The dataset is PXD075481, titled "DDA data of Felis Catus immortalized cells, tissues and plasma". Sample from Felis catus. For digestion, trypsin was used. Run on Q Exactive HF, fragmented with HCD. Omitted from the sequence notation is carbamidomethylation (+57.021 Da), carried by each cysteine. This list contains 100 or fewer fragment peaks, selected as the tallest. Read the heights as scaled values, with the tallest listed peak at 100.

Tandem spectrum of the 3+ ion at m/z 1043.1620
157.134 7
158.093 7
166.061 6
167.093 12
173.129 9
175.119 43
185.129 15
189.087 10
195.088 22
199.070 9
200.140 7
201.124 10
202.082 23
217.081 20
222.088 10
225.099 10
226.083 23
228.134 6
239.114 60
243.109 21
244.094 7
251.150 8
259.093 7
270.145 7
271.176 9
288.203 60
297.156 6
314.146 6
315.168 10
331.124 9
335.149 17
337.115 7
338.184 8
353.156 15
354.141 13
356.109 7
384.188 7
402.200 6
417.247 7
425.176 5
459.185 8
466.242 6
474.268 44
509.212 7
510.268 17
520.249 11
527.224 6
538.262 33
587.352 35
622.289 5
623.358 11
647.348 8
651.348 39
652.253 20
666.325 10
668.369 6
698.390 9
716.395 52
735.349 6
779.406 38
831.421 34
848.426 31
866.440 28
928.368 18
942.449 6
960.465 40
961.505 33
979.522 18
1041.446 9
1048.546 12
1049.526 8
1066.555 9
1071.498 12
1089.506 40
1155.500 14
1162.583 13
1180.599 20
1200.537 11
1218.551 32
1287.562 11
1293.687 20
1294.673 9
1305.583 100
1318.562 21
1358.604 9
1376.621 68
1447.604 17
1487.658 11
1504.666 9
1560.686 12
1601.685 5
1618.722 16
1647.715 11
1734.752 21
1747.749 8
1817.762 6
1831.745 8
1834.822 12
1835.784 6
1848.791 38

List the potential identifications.
1. IAESHLQSISNLSENQASEEEDELGELR, 99%

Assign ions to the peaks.
a2 157.134, y1-17 158.093, internal SI-28 173.129, y1 175.119, b2 185.129, internal ES-28 189.087, internal ES-18 199.070, internal NL-28 200.140, internal SI 201.124, internal SN 202.082, internal ES 217.081, internal SH 225.099, internal EN-18 226.083, internal NL 228.134, internal NQ 243.109, internal EN 244.094, internal HL 251.150, internal EE 259.093, y2-17 271.176, y2 288.203, internal ISN-18 297.156, internal NQA 314.146, internal ISN 315.168, internal SEN 331.124, internal SHL 338.184, internal ESH 354.141, internal SISN 402.200, y3 417.247, internal AESH 425.176, internal SENQ 459.185, internal SHLQ 466.242, y4 474.268, a5 510.268, b5-18 520.249, b5 538.262, y5 587.352, b12^2+ 647.348, b6 651.348, y6-18 698.390, y6 716.395, b7 779.406, y7 831.421, b8-18 848.426, b8 866.440, y8-18 942.449, y8 960.465, b9-18 961.505, b9 979.522, b10-18 1048.546, b10-17 1049.526, b10 1066.555, y9-18 1071.498, y9 1089.506, b11-18 1162.583, b11 1180.599, y10-18 1200.537, y10 1218.551, y11-18 1287.562, b12 1293.687, y11 1305.583, y12-18 1358.604, y12 1376.621, y13-17 1487.658, y14-17 1601.685, y14 1618.722, y16-17 1817.762

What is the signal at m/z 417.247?
m/z 417.247 is due to y3, that is, the last 3 residues (ELR), charge 1+.

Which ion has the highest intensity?
That peak, m/z 1305.583, is y11: the last 11 residues (SEEEDELGELR), charge 1+.

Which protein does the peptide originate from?
Protein phosphatase 1 regulatory subunit 1B (PPP1R1B, A0ABI7ZN14), residues 85 to 112.

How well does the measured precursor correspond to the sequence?
m/z (calc) = 1043.1602; error = +1.7 ppm.